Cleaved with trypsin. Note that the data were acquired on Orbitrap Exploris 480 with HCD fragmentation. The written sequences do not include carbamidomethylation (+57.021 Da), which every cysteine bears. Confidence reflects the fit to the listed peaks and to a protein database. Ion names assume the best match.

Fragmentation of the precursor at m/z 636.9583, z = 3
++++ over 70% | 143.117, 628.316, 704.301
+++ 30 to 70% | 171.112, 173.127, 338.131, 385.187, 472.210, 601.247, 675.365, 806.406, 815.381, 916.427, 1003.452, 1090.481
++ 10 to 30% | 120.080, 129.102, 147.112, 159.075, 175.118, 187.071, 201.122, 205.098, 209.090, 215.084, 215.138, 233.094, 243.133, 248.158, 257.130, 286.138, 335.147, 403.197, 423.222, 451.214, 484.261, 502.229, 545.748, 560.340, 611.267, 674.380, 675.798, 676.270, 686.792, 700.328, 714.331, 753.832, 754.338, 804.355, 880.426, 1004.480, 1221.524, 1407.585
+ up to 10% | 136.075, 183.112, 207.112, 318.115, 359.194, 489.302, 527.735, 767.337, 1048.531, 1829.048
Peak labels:
* 143.12 = a2
* 159.08 = internal GE-CO
* 171.11 = b2
* 173.13 = internal TV-CO
* 175.12 = y1
* 183.11 = internal TV-H2O
* 187.07 = internal GE
* 201.12 = internal TV
* 205.10 = internal MT-CO
* 215.08 = internal MT-H2O
* 215.14 = internal TL
* 233.09 = internal MT
* 243.13 = internal LE
* 286.14 = internal VGE
* 318.12 = y2-NH3
* 335.15 = y2
* 385.19 = b4-H2O
* 403.20 = b4
* 472.21 = y3
* 484.26 = b5-H2O
* 502.23 = y8(2+)
* 545.75 = y9(2+)
* 601.25 = y4
* 611.27 = y10(2+)
* 675.80 = y11(2+)
* 704.30 = y12(2+)
* 714.33 = y5
* 753.83 = y13(2+)
* 754.34 = y13(2+) M+1
* 804.36 = y14(2+)
* 815.38 = y6
* 916.43 = y7
* 1003.45 = y8
* 1090.48 = y9
* 1221.52 = y10
* 1407.59 = y12
First choice: GLMTVGEMSSTTLEHCR
Certainty: almost certain, 99%
Elemental formula: C76H129N23O28S3 | Calculated mass: 1907.8540 Da | Mass error: -0.5 ppm | Share of listed intensity explained: 67% | Bond coverage: 15 of 16 | Measured neutral mass: 1907.853 Da | Order not shown by the fragments: G1-L2